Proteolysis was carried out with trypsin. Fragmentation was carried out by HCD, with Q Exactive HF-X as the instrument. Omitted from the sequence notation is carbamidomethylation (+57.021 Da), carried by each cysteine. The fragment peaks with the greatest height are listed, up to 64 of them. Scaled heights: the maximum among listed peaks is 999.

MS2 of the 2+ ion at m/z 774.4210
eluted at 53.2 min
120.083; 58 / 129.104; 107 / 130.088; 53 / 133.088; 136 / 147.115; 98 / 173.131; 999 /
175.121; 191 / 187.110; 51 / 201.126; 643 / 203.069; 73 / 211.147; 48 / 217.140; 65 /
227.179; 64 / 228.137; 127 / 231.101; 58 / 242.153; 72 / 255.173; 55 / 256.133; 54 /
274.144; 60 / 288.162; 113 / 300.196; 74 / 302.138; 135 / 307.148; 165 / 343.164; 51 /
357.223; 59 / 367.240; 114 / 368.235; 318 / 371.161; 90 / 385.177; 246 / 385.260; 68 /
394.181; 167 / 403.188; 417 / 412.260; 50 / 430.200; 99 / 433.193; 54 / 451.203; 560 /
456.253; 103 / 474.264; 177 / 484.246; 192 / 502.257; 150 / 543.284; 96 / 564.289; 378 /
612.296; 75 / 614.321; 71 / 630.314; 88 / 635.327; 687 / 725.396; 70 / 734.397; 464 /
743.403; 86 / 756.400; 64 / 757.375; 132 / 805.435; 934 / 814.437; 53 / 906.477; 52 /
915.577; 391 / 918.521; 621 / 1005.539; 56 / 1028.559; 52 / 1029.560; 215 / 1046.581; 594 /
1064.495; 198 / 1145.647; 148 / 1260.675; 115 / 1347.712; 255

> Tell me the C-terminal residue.
Lysine (K).

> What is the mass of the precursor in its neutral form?
Using (m/z − 1.00728) × 2, the mass is 1546.827 Da.

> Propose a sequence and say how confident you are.
SLSDVQLAVALGSCK
Posterior probability: 0.99

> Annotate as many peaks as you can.
147.115 -> y1; 307.148 -> y2; 394.181 -> y3; 451.203 -> y4; 564.289 -> y5; 635.327 -> y6; 734.397 -> y7; 805.435 -> y8; 918.521 -> y9; 1046.581 -> y10; 1145.647 -> y11; 1260.675 -> y12; 1347.712 -> y13; 201.126 -> b2; 288.162 -> b3; 403.188 -> b4; 502.257 -> b5; 630.314 -> b6; 743.403 -> b7; 814.437 -> b8; 129.104 -> y1-H2O; 130.088 -> y1-NH3; 433.193 -> y4-H2O; 1029.560 -> y10-NH3; 385.177 -> b4-H2O; 484.246 -> b5-H2O; 725.396 -> b7-H2O; 173.131 -> a2; 474.264 -> a5; 203.069 -> internal SD; 228.137 -> internal VQ; 242.153 -> internal QL; 302.138 -> internal SDV; 343.164 -> internal DVQ; 412.260 -> internal VQLA; 430.200 -> internal SDVQ; 456.253 -> internal DVQL